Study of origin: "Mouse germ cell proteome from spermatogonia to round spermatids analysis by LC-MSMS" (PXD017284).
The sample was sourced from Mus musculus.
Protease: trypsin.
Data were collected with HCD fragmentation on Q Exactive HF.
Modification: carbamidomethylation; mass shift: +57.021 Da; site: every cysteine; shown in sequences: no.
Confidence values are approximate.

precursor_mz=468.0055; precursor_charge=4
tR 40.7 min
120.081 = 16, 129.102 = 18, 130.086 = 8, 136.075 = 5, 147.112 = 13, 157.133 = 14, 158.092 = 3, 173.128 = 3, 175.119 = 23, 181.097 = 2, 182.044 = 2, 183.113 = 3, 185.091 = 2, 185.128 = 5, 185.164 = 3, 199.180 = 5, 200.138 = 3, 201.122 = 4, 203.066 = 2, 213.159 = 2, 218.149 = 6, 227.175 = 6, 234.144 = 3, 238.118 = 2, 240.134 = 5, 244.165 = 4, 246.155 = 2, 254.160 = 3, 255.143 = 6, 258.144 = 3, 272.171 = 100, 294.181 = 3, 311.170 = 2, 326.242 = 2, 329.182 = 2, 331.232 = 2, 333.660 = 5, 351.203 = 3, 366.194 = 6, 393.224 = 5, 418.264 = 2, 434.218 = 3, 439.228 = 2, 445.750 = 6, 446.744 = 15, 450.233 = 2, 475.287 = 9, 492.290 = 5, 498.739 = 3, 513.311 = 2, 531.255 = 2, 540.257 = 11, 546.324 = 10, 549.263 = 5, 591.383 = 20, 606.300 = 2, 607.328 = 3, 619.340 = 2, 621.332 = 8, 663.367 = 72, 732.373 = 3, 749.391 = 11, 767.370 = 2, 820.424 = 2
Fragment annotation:
147.112 y1
218.149 y2
331.232 y3
418.264 y4
475.287 y5
546.324 y6
203.066 b2
434.218 b8^2+
498.739 b9^2+
549.263 b10^2+
129.102 y1-H2O
130.086 y1-NH3
200.138 y2-H2O
201.122 y2-NH3
540.257 b10-H2O^2+
Suggested sequence: SDIKGQHTETLLAGSLAK (0.99)
Precursor mass error: -4.0 ppm; Intensity explained: 20%; Species: Mus musculus; Neutral mass: 1867.993 Da; Order not fixed by the main ion series: S1-D2, I3-T8